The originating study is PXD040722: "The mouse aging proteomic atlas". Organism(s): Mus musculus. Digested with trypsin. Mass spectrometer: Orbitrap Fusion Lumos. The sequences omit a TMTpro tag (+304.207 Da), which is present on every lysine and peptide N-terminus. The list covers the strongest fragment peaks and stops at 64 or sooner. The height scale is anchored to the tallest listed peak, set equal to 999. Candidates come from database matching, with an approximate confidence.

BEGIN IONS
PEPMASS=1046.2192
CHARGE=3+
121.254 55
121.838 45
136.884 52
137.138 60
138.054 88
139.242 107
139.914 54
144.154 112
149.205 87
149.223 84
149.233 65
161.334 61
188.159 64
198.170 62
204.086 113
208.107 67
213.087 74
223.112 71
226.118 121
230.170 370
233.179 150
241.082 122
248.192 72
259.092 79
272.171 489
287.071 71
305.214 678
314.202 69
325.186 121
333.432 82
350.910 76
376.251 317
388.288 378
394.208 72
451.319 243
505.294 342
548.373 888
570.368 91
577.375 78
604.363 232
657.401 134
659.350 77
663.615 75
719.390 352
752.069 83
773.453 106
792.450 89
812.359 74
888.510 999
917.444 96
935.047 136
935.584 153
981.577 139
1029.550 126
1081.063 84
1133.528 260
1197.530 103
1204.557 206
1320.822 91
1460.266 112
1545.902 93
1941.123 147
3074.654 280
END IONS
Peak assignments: intact tag at 305.21, internal-PQV at 325.19, b1 at 376.25, y1 at 451.32, b2 at 505.29, y2 at 548.37, b3 at 604.36, internal-SHK at 657.40, b4 at 719.39, y5-H2O at 773.45, y6 at 888.51, y12²⁺ at 935.05, internal-PQVSHK at 981.58, b8-CH4SO at 1133.53, b8 at 1197.53, y7 at 1320.82
Interpretation: AEVDM(ox)DTDAPQVSHKPGGEPK (99%)
Modified residues: oxidation on M5
Molecular formula: C116[13C]21H221N29[15N]6O45S
Precursor mass error: +0.9 ppm
Matched intensity: 49%
Bonds covered: 10 of 20
From protein: Cytoplasmic dynein 1 heavy chain 1 (Dync1h1, Q9JHU4)
Protein positions: 932-952
Taxon: Mus musculus
Precursor neutral mass: 3135.636 Da